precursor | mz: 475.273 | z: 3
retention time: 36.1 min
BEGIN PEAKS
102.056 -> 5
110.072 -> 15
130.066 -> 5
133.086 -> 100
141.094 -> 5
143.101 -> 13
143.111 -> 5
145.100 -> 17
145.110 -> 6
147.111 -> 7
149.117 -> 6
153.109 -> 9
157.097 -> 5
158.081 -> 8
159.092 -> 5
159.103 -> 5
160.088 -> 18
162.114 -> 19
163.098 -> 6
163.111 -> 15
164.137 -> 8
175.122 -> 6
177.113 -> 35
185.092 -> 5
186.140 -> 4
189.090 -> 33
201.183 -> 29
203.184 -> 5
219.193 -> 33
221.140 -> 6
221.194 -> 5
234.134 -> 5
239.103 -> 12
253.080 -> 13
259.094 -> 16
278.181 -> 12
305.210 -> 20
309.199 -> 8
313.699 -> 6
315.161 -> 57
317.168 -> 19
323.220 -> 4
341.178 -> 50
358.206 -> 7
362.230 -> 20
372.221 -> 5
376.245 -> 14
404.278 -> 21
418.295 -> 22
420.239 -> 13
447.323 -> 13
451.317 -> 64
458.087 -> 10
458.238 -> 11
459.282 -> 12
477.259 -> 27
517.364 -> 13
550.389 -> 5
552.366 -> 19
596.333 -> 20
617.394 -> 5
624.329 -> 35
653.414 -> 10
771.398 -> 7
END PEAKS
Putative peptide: [+304.2054]-DGFFTTK[+304.2054]
Match confidence: very strong, 98%
Modifications: an iTRAQ 8-plex tag on the N-terminus and an iTRAQ 8-plex tag on K7; Molecular formula: C52[13C]14H102N14[15N]2O18; Theoretical neutral mass: 1422.7968 Da; Matched intensity: 19%; From protein: Putative 2'-deoxynucleoside 5'-phosphate N-hydrolase 1 (C7M84_015723, A0A3R7PH14); Species: Penaeus vannamei; Precursor neutral mass: 1422.797 Da; Residues the ladder does not order: none
What each peak is: y(1) (451.317), y(2) (552.366), y(3) (653.414), b(1) (420.239), b(2) (477.259), b(3) (624.329), b(4) (771.398), a(3) (596.333)

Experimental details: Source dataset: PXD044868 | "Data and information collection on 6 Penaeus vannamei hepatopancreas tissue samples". In terms of species, the sample is from Penaeus vannamei. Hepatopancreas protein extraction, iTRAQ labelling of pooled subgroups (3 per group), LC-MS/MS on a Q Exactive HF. Sample conditions: material: hepatopancreas; treatment: white spot syndrome virus infection; time: 12 h post infection. The proteins were cleaved with trypsin. Instrument = Q Exactive HF.